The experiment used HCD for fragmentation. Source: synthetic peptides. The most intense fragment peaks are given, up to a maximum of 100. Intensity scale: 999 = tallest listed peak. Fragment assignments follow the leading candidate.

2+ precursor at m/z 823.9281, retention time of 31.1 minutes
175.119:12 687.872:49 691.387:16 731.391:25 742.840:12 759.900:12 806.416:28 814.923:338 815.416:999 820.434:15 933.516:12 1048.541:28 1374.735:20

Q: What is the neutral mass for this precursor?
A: The m/z less the proton mass (1.00728), all multiplied by 2, is 1645.842 Da.

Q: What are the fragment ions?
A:
815.416  p-NH3^2
814.923  p-H2O^2
687.872  y11^2
1048.541  y8
731.391  y12^2
1374.735  y11
691.387  y5
820.434  y6
933.516  y7
759.900  y13^2
175.119  y1

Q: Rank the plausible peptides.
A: QGSPTKDIEIQFQR
Est. probability: 99%

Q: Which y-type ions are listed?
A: y1, y5, y6, y7, y8, y11, y12 and y13.

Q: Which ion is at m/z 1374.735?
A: The ion at m/z 1374.735 is y11, corresponding to the last 11 residues (PTKDIEIQFQR), charge 1+.